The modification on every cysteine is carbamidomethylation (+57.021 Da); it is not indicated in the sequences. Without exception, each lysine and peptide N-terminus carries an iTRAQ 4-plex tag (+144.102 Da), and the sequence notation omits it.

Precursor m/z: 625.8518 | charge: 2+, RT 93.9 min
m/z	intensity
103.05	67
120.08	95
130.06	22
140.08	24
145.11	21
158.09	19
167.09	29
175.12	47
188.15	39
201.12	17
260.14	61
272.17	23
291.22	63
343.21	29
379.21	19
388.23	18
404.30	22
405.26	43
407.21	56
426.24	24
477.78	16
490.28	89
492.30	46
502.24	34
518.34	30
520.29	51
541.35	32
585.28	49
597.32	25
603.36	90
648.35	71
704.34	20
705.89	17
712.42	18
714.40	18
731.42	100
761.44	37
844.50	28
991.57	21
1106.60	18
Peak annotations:
y1 +R: 175.12
y2 +P: 272.17
y3 +A: 343.21
y4 +F: 490.28
y5 +L: 603.36
y6 +Q: 731.42
y7 +L: 844.50
y8 +F: 991.57
b1 +D: 260.14
b2 +F: 407.21
b3 +L: 520.29
b4 +Q: 648.35
b5 +L: 761.44
y1-NH3: 158.09
y6-NH3: 714.40
a2: 379.21
a3: 492.30
F immonium: 120.08
cleaved tag: 145.11
Assignment: DFLQLFAPR
ID confidence: secure
Error: -4.0 ppm; Source protein: Transforming growth factor beta-1-induced transcript 1 protein (TGFB1I1, O43294); Location: 337-345; Organism: Homo sapiens; Neutral mass: 1249.689 Da; Order not fixed by the main ion series: none

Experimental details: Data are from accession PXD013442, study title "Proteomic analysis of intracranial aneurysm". Source species: Homo sapiens. Digestion protease: trypsin. Data were collected with HCD fragmentation on LTQ Orbitrap.